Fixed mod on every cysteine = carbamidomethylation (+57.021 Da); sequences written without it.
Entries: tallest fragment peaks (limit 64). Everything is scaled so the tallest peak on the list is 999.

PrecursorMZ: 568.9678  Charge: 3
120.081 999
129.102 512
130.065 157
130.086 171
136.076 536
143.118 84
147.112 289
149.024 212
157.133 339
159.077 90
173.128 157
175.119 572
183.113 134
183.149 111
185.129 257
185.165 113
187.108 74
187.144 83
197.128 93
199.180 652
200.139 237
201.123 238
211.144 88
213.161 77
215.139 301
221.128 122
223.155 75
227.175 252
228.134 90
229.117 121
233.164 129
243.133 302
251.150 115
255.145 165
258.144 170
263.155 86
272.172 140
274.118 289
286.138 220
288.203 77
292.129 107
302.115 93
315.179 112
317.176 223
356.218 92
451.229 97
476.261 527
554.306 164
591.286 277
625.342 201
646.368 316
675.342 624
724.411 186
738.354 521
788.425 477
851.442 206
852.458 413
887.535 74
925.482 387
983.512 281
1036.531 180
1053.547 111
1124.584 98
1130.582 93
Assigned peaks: 175.119 [y1] | 554.306 [y4] | 625.342 [y5] | 724.411 [y6] | 983.512 [y8] | 1130.582 [y9] | 185.129 [b2] | 157.133 [a2] | 274.118 [int SGF-H2O] | 292.129 [int SGF] | 451.229 [int AHLE] | 120.081 [imm(F)]
Candidates, best first:
#1 ALVSGFFMQVAHLER [99%]
Calculated mass: 1703.8817 Da; Precursor mass error: -0.1 ppm; Matched intensity: 24%; Bond coverage: 7 of 14; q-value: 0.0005; Neutral mass: 1703.882 Da

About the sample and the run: Biological source: Schistosoma mansoni. Sample conditions: material: male head; time: adult, 45 days after mouse infection; sex: male. The digesting enzyme was trypsin.